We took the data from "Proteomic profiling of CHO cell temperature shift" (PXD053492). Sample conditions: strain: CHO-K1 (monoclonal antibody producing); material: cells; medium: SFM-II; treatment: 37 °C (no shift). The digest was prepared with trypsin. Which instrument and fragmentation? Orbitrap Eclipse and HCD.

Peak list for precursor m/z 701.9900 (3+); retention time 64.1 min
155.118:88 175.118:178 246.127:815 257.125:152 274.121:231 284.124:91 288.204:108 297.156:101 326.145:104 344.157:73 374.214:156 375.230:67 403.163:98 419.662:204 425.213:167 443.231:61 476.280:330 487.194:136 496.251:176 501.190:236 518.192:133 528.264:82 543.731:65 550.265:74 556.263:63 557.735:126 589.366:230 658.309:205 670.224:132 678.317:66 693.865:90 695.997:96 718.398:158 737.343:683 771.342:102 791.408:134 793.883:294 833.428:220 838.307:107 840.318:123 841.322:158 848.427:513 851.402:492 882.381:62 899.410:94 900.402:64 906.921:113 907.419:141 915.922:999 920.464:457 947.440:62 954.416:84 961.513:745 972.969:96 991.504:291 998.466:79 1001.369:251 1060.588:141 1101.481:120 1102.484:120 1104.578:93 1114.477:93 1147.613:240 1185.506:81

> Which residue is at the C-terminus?
R = arginine.

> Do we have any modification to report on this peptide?
Yes. Modification entry: carbamidomethylation on C1 and carbamidomethylation on C12.

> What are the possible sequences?
C(+57.02)LEDLASGRPGC(+57.02)GELDAQR
Chance of being right: 0.99

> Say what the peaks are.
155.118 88 ?
175.118 178 y1
246.127 815 a2
257.125 152 ?
274.121 231 b2
284.124 91 ?
288.204 108 ?
297.156 101 ?
326.145 104 ?
344.157 73 ?
374.214 156 y3
375.230 67 ?
403.163 98 b3
419.662 204 ?
425.213 167 ?
443.231 61 ?
476.280 330 ?
487.194 136 ?
496.251 176 ?
501.190 236 ?
518.192 133 b4
528.264 82 ?
543.731 65 ?
550.265 74 b10++
556.263 63 ?
557.735 126 ?
589.366 230 ?
658.309 205 y12++
670.224 132 ?
678.317 66 ?
693.865 90 ?
695.997 96 ?
718.398 158 ?
737.343 683 y14++
771.342 102 b7-H2O
791.408 134 ?
793.883 294 y15++
833.428 220 ?
838.307 107 ?
840.318 123 ?
841.322 158 ?
848.427 513 ?
851.402 492 y16++
882.381 62 ?
899.410 94 ?
900.402 64 ?
906.921 113 y17-H2O++
907.419 141 y17-NH3++
915.922 999 y17++
920.464 457 ?
947.440 62 ?
954.416 84 ?
961.513 745 ?
972.969 96 ?
991.504 291 ?
998.466 79 ?
1001.369 251 ?
1060.588 141 ?
1101.481 120 ?
1102.484 120 y10
1104.578 93 ?
1114.477 93 ?
1147.613 240 ?
1185.506 81 ?
Probable co-eluting peptide: AGQSVIGLQMGTNK [z=2] - 257.125 (b3), 344.157 (b4), 678.317 (y6), 791.408 (y7), 848.427 (y8), 961.513 (y9), 1147.613 (y11)